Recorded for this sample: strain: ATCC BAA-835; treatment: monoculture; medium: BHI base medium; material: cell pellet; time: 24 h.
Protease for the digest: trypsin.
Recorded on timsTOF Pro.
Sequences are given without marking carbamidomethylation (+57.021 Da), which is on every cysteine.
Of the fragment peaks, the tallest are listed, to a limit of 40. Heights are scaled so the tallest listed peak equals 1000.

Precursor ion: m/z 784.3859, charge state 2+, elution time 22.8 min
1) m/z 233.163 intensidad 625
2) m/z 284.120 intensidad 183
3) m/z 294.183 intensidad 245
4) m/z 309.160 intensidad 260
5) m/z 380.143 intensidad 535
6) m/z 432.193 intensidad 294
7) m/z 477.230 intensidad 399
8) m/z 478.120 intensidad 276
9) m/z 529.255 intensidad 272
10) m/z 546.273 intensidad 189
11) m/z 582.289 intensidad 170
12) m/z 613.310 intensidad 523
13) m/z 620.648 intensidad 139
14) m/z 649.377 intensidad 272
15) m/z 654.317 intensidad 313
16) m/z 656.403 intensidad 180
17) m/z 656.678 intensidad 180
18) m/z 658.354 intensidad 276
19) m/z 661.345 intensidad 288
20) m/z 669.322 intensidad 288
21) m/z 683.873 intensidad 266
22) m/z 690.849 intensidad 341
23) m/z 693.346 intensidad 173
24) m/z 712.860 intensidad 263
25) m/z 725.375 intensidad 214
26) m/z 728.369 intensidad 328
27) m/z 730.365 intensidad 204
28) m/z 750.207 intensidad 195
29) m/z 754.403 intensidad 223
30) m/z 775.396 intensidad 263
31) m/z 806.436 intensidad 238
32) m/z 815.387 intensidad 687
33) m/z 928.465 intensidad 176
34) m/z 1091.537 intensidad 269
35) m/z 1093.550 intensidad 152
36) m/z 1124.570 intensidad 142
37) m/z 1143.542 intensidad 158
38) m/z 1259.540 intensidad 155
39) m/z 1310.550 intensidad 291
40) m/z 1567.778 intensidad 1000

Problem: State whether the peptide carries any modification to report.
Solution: No, none.

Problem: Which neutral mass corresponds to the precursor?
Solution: Taking the proton mass 1.00728 off the m/z and then multiplying by 2 gives 1566.757 Da.

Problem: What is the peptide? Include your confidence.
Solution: FLTDYLSGDVYFK, secure, 99%

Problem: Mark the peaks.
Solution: 815.387 (y7); 233.163 (a2); 380.143 (int TDY); 477.230 (b4); 728.369 (y6); 654.317 (y11 2+); 1091.537 (y9); 775.396 (p-H2O 2+); 294.183 (y2); 546.273 (y9 2+); 928.465 (y8)

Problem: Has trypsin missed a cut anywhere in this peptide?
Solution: Missed cleavages: none.

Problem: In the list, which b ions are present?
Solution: b4.